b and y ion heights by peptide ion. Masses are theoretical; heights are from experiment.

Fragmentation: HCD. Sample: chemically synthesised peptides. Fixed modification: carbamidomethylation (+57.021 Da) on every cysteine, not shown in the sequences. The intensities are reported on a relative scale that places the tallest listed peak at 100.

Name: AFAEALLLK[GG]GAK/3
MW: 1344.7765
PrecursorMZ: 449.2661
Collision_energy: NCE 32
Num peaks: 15
147.113 15 y1
218.150 5 y2
219.113 52 b2
275.171 55 y3
290.150 11 b3
315.700 4 y5^2+
419.193 16 b4
490.230 14 b5
517.309 87 y4
603.314 12 b6
630.393 100 y5
743.477 84 y6
856.561 31 y7
927.599 47 y8
1056.641 8 y9

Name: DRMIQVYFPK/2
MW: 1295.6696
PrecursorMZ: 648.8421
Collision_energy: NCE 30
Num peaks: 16
147.113 12 y1
244.166 100 y2
272.135 2 b2
322.663 5 b5^2+
372.197 5 b6^2+
391.234 16 y3
453.729 4 b7^2+
516.260 2 b4
554.297 4 y4
591.329 19 y9^2+
644.318 9 b5
653.366 1 y5
743.387 29 b6
781.424 2 y6
906.450 45 b7
1053.519 100 b8

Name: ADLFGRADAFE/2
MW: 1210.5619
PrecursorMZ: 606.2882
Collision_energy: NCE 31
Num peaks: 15
148.060 100 y1
187.071 19 b2
295.129 76 y2
300.155 34 b3
366.166 3 y3
447.224 3 b4
660.346 14 b6
731.383 17 b7
765.353 80 y7
846.410 50 b8
912.421 93 y8
917.448 92 b9
1025.505 17 y9
1064.516 41 b10
1140.532 5 y10